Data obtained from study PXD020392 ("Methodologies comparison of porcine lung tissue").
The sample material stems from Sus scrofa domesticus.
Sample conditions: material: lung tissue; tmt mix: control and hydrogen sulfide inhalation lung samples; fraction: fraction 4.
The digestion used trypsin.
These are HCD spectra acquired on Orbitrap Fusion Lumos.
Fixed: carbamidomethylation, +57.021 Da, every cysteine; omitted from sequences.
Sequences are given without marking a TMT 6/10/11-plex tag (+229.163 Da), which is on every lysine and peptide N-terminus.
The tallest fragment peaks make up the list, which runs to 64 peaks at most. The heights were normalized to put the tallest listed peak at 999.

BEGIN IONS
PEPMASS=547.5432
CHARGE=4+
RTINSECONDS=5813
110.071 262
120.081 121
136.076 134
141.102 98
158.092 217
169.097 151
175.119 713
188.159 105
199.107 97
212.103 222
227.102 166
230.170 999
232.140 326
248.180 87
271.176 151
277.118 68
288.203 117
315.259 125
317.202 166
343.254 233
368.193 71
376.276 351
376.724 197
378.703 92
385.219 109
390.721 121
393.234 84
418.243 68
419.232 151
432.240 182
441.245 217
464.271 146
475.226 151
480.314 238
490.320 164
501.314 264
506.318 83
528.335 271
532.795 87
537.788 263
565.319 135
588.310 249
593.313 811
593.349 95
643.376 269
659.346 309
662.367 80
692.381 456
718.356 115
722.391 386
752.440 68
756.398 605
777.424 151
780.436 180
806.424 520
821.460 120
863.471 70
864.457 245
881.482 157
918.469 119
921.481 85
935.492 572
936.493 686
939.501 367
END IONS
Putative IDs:
- LHYHTPNPEIPALQDGR (0.99)
Modifications: only the fixed ones
Formula: C95[13C]4H152N27[15N]O28
Cleavages seen: 11 of 16
Precursor neutral mass: 2186.144 Da
Peak labels: 110.07 (imm H), 136.08 (imm Y), 158.09 (y1-NH3), 175.12 (y1), 230.17 (whole tag), 232.14 (y2), 315.26 (a1), 343.25 (b1), 378.70 (y7++), 390.72 (b4++), 432.24 (b5-H2O++), 441.25 (b5++), 475.23 (y4), 480.31 (b2), 537.79 (b7-H2O++), 588.31 (y5), 643.38 (b3), 659.35 (y6), 752.44 (a4), 756.40 (y7), 780.44 (b4), 863.47 (b5-H2O), 881.48 (b5)